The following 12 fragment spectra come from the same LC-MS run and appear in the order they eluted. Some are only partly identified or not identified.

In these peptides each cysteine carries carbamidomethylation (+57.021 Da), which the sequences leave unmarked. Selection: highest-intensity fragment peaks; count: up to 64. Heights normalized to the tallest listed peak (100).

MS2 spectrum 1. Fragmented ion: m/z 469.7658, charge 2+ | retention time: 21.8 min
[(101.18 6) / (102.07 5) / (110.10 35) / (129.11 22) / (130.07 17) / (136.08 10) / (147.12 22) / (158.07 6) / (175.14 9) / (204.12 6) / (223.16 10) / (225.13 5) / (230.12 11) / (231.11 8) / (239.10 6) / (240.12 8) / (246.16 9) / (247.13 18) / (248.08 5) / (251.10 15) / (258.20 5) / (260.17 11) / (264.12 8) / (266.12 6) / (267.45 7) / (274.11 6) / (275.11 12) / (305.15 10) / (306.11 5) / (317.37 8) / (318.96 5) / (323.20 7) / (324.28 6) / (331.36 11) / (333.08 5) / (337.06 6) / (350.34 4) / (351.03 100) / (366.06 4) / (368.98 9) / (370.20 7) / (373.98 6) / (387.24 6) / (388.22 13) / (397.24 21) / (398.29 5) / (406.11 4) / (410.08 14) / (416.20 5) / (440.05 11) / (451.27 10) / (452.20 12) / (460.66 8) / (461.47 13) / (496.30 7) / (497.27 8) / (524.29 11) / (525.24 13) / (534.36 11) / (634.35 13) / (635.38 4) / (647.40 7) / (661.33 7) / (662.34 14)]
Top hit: QYLHHIK (0.98)
Formula: C44H67N13O10
Explained intensity: 34%
Backbone bonds with an ion: 5 of 6
Peak annotations: 147.12: y1; 260.17: y2; 397.24: y3; 534.36: y4; 647.40: y5; 129.11: y1-18; 274.11: b2-18; 275.11: b2-17; 387.24: b3-18; 388.22: b3-17; 524.29: b4-18; 525.24: b4-17; 661.33: b5-18; 662.34: b5-17; 101.18: a1; 264.12: a2; 110.10: immonium H; 136.08: immonium Y; 398.29: y3 13C

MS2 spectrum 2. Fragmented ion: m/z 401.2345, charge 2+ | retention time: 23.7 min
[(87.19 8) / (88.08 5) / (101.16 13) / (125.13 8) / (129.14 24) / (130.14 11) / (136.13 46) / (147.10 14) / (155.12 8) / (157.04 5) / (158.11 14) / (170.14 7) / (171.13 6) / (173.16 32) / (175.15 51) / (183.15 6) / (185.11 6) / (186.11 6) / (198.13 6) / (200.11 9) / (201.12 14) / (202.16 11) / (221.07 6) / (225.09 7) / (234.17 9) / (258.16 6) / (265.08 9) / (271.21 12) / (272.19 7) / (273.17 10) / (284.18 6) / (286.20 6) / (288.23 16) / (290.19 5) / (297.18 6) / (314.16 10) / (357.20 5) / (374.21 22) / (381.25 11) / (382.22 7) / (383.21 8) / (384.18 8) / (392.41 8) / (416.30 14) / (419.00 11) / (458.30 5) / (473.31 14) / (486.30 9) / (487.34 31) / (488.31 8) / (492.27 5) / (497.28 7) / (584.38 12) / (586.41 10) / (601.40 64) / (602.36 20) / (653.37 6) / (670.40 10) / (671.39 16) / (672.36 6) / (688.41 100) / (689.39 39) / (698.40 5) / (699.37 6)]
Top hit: LSNAQLR (0.99)
Formula: C33H60N12O11
Explained intensity: 56%
Backbone bonds with an ion: 6 of 6
Peak annotations: 175.15: y1; 288.23: y2; 416.30: y3; 487.34: y4; 601.40: y5; 688.41: y6; 201.12: b2; 157.04: y1-18; 158.11: y1-17; 271.21: y2-17; 584.38: y5-17; 670.40: y6-18; 671.39: y6-17; 183.15: b2-18; 297.18: b3-18; 497.28: b5-17; 173.16: a2; 486.30: a5; 392.41: precursor-18^2; 488.31: y4 13C; 602.36: y5 13C; 672.36: y6-17 13C; 689.39: y6 13C

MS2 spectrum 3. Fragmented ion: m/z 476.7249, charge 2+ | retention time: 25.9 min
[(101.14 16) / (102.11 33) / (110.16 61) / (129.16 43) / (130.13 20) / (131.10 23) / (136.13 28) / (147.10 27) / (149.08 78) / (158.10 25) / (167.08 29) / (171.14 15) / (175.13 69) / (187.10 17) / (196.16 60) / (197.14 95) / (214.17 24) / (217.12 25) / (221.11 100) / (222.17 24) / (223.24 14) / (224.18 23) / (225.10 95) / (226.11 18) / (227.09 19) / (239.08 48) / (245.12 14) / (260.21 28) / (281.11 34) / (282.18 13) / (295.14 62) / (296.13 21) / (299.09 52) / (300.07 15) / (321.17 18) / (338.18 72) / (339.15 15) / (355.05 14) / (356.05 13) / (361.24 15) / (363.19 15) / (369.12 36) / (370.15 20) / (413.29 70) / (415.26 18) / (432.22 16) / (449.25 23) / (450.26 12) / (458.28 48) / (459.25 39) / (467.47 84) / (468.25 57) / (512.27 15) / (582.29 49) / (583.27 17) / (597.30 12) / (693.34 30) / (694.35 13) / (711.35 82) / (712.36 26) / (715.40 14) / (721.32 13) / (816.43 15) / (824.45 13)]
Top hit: QLEDEYR (0.99)
Formula: C40H61N11O16
Explained intensity: 25%
Backbone bonds with an ion: 5 of 6
Peak annotations: 175.13: y1; 338.18: y2; 582.29: y4; 711.35: y5; 824.45: y6; 158.10: y1-17; 321.17: y2-17; 449.25: y3-18; 693.34: y5-18; 224.18: b2-18; 597.30: b5-18; 101.14: a1; 214.17: a2; 136.13: immonium Y; 583.27: y4 13C; 694.35: y5-18 13C; 712.36: y5 13C

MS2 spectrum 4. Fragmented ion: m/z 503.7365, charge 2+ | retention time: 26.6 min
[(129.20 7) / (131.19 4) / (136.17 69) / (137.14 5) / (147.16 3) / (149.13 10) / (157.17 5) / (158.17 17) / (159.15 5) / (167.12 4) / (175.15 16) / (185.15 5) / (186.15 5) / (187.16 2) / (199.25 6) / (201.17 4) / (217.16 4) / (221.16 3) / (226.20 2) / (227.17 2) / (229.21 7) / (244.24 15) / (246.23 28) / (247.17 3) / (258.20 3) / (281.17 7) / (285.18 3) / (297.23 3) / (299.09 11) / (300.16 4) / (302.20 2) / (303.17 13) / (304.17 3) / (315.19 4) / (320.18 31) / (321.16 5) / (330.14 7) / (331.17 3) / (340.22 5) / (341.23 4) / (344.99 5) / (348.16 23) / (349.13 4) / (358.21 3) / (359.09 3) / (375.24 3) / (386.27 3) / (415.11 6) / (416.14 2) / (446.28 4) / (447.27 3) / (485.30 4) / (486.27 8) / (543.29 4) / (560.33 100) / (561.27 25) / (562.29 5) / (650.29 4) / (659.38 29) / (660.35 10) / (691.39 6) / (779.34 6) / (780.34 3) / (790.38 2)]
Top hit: TDMENIQR (0.60)
Peak annotations: 175.15: y1; 303.17: y2; 659.38: y5; 790.38: y6; 217.16: b2; 348.16: b3; 157.17: y1-18; 158.17: y1-17; 285.18: y2-18; 320.18: a3; 660.35: y5 13C

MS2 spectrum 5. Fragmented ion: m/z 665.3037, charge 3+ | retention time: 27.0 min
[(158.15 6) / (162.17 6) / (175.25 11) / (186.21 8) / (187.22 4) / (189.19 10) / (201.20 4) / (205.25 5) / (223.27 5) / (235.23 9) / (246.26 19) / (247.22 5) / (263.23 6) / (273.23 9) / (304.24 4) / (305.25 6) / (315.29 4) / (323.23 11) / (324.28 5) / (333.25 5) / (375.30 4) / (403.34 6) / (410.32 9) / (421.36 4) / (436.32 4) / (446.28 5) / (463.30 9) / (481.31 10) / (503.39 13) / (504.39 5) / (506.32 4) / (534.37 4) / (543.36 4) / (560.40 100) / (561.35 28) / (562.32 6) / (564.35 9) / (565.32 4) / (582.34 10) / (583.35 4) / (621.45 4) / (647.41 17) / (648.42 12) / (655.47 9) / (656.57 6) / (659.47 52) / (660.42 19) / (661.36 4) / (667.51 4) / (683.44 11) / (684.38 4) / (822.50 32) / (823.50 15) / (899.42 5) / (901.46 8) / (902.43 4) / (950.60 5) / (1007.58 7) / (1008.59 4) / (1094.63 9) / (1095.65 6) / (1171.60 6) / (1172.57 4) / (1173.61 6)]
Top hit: unidentified

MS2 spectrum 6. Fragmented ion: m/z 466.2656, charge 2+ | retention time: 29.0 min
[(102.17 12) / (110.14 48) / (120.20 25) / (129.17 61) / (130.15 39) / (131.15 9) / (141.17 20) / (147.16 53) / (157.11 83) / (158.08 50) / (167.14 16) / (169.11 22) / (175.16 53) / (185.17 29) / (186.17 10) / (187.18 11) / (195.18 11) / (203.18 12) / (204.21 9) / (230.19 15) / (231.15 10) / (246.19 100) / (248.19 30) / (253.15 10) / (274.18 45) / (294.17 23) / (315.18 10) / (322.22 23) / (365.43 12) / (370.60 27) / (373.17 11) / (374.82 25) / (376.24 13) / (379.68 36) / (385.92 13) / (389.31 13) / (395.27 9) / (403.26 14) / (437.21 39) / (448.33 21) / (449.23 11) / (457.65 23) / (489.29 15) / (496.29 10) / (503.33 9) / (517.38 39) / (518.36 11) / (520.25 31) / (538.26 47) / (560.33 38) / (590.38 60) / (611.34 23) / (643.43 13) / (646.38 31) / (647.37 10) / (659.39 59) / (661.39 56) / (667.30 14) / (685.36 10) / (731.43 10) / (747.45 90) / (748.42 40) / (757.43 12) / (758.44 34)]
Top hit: ALTEQTLR (0.80)
Peak annotations: 175.16: y1; 389.31: y3; 517.38: y4; 646.38: y5; 747.45: y6; 185.17: b2; 757.43: b7; 167.14: b2-18; 157.11: a2 or y1-18; 518.36: y4 13C; 647.37: y5 13C; 748.42: y6 13C

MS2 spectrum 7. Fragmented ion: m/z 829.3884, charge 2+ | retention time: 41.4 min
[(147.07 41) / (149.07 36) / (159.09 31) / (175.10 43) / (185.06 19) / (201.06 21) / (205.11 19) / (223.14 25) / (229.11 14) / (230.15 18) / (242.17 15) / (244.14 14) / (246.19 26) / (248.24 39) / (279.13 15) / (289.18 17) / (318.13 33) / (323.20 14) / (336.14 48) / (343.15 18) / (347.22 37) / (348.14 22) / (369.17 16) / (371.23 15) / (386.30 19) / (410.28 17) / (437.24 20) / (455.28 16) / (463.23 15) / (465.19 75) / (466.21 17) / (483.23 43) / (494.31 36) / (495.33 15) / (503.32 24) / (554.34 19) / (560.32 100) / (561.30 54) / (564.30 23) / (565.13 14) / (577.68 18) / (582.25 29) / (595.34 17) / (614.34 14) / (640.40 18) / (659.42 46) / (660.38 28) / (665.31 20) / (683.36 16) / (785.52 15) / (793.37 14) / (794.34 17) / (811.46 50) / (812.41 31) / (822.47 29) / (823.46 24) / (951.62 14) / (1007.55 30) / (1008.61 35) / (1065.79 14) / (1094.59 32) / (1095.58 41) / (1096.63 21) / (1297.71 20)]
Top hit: no peptide assigned

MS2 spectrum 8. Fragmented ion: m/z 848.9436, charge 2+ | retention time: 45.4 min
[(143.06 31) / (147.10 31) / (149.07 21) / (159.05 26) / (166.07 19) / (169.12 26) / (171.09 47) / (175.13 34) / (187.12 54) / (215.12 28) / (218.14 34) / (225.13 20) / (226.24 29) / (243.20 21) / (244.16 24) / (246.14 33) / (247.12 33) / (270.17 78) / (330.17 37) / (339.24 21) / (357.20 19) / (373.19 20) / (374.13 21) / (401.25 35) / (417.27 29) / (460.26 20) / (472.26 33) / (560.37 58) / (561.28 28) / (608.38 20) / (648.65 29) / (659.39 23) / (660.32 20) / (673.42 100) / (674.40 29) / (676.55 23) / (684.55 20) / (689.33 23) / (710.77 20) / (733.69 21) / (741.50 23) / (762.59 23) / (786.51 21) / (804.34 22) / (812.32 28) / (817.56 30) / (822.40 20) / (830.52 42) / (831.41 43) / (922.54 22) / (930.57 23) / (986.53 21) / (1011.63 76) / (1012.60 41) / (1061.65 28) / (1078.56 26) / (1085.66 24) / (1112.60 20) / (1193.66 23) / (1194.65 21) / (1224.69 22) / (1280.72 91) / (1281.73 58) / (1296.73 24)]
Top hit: AVVM[Oxidation]PATPQIPSNMPK (0.98)
Formula: C74H125N19O22S2
Explained intensity: 36%
Backbone bonds with an ion: 9 of 15
Peak annotations: 147.10: y1; 244.16: y2; 673.42: y6; 786.51: y7; 1011.63: y9; 1112.60: y10; 1280.72: y12; 171.09: b2; 270.17: b3; 417.27: b4; 226.24: y2-18; 357.20: y3-18; 143.06: a2; 674.40: y6 13C; 1012.60: y9 13C; 1281.73: y12 13C

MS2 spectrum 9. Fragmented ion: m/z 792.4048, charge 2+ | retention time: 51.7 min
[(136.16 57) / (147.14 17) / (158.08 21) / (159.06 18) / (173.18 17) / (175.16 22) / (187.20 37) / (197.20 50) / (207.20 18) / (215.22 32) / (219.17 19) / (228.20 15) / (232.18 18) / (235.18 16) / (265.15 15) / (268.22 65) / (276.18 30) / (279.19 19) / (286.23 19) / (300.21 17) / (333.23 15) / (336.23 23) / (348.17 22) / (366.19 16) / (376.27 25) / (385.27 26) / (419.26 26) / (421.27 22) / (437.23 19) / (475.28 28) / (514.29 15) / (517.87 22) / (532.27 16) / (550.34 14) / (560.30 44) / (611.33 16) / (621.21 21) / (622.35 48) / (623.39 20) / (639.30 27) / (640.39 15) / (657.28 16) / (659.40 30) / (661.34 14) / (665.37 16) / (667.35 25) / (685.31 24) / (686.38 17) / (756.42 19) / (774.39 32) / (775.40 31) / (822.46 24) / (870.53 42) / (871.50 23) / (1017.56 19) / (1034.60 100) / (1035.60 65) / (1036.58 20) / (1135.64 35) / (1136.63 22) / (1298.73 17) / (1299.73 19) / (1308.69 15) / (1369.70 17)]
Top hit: ITAYTPDSIFVNDK (0.99)
Formula: C72H110N16O24
Explained intensity: 48%
Backbone bonds with an ion: 9 of 13
Peak annotations: 147.14: y1; 376.27: y3; 475.28: y4; 622.35: y5; 822.46: y7; 1034.60: y9; 517.87: y9^2; 1135.64: y10; 1298.73: y11; 1369.70: y12; 685.31: y12^2; 215.22: b2; 286.23: b3; 550.34: b5; 1017.56: y9-17; 197.20: b2-18; 268.22: b3-18; 532.27: b5-18; 187.20: a2; 421.27: a4; 136.16: immonium Y; 623.39: y5 13C; 1035.60: y9 13C; 1136.63: y10 13C

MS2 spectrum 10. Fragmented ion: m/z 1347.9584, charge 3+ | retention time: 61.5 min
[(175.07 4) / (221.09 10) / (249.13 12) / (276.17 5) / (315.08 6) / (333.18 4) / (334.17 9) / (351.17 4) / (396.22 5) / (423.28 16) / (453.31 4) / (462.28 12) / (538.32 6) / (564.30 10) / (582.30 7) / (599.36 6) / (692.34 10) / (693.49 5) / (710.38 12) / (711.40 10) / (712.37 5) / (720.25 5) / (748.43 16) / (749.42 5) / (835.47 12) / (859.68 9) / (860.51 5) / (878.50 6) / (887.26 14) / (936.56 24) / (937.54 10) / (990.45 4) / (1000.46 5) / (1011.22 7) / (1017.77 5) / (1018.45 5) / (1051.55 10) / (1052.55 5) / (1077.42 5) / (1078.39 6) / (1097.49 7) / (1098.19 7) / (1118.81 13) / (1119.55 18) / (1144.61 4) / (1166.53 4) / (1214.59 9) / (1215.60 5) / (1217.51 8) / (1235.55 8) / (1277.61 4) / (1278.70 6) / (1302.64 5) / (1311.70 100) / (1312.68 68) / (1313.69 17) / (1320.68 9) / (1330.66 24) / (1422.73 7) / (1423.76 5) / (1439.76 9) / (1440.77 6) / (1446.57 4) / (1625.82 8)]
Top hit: no confident match

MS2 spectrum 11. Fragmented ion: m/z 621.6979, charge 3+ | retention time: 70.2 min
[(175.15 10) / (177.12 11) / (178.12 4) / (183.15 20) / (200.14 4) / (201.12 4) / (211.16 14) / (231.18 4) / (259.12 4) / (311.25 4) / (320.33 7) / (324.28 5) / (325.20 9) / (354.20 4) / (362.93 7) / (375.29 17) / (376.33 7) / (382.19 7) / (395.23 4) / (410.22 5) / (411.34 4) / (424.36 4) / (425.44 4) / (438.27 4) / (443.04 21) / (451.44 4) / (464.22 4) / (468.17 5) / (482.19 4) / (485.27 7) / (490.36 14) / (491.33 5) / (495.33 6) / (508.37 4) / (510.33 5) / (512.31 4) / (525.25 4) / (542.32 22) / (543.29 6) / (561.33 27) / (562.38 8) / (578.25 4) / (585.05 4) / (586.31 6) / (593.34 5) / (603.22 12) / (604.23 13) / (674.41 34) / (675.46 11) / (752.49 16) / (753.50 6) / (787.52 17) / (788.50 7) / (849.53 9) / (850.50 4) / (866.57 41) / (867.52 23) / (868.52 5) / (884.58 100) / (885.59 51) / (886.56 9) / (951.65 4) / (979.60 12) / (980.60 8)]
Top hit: unidentified

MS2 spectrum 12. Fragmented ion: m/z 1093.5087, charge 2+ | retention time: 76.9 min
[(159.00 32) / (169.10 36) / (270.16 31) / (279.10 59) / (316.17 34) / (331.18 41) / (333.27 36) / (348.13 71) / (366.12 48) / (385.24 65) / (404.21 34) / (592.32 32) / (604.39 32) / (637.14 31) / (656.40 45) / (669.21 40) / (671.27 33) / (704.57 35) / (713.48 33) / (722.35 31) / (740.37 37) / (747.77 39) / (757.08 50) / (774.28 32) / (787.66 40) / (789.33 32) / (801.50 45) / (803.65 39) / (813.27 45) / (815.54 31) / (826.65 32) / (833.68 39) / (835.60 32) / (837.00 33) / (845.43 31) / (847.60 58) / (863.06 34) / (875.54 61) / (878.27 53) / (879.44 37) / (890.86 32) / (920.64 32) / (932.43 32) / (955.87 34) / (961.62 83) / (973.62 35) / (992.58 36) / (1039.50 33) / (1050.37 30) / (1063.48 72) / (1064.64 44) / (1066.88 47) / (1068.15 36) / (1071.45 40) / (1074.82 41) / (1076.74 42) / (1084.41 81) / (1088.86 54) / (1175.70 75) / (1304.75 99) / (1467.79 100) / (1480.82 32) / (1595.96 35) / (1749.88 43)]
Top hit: none found

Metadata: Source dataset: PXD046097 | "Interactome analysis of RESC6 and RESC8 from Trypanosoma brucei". Derived from Trypanosoma brucei. Recorded for this sample: strain: procyclic form 29-13; material: mitochondrial extract; extract: streptavidin pulldown of biotinylated proteins; genotype: RESC6-TurboID, RESC14 RNAi. Protein cleavage by trypsin. The measurements used Orbitrap Fusion Lumos as the mass spectrometer and HCD for fragmentation. Low-resolution MS/MS; allow 0.5 m/z on fragment masses.